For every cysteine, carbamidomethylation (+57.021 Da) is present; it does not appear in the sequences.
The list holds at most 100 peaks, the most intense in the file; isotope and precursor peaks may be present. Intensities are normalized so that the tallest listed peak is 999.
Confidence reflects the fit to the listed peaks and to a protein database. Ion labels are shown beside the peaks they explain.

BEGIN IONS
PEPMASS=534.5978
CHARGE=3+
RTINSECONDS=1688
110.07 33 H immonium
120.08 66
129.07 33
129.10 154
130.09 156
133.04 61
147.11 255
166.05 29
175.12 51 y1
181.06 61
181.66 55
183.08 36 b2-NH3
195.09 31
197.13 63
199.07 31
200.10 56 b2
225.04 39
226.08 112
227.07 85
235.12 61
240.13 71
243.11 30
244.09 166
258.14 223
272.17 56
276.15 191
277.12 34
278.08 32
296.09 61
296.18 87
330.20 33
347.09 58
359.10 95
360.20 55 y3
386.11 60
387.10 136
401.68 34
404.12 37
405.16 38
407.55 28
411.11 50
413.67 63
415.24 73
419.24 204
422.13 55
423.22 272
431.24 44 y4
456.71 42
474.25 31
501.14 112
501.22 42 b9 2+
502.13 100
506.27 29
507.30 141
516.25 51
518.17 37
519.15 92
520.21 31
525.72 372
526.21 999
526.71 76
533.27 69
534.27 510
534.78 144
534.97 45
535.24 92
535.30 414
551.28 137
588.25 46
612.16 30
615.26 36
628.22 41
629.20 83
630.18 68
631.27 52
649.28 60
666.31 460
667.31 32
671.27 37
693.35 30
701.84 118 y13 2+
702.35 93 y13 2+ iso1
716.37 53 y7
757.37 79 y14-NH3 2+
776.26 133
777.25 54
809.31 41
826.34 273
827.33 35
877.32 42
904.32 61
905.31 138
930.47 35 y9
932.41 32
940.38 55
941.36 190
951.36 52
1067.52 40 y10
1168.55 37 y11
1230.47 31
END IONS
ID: AQPHTHDVDVAAGQR
Est. probability: 90%
Modifications: none
Elemental formula: C66H104N24O23
Mass error: +0.6 ppm
Cleavages seen: 9 of 14
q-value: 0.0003
Protein: Possible conserved membrane protein (Rv3693, O69661)
Position in protein: 96-110
Neutral mass: 1600.772 Da
Probably co-isolated: QNCDQFEK/2 at m/z 534.72, with y1 147.11, b2 243.11, y2 276.15, y3 423.22, b4 518.17, y4 551.28, y5 666.31, y6 826.34, y7 940.38

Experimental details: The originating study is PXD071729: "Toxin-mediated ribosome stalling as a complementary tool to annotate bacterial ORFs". The biological material was derived from Mycobacterium tuberculosis H37Rv. The digest was prepared with trypsin. Acquisition instrument: Orbitrap Eclipse.